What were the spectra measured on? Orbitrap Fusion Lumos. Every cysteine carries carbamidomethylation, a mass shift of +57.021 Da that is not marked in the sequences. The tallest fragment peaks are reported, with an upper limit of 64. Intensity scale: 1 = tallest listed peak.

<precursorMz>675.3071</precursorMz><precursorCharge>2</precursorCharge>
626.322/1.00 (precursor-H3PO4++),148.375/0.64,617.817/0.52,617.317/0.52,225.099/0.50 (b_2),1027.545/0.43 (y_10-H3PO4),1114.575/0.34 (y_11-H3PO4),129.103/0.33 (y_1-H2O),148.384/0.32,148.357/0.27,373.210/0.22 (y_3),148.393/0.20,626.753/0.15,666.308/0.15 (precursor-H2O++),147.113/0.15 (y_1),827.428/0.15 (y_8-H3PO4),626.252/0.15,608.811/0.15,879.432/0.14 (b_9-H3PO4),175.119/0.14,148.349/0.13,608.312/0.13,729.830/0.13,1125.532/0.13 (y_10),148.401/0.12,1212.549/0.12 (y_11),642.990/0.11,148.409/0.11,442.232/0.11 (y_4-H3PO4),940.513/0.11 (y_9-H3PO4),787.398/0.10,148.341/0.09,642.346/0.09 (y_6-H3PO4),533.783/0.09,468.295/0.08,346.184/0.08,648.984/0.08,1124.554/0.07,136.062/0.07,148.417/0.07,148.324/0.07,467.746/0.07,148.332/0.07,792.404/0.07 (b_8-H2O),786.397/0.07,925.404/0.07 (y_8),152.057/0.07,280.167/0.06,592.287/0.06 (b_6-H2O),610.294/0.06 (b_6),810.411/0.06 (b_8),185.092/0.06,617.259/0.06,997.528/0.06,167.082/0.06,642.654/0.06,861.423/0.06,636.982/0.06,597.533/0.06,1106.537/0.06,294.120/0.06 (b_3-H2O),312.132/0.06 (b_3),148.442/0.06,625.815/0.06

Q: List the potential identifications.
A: HSSLGQSLS(ph)PEK
Confidence: 95%
Alternative assignments: HSSLGQS(ph)LSPEK (prob. 5%)
The doubt is over which residue is modified.

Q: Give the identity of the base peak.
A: That peak, m/z 626.322, is precursor-H3PO4++: the whole peptide after loss of phosphoric acid.

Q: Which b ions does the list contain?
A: b2, b3, b6 and b8.

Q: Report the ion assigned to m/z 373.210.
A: The ion y_3 accounts for m/z 373.210: the last 3 residues (PEK), charge 1+.

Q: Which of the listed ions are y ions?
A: y1, y3, y8, y10 and y11.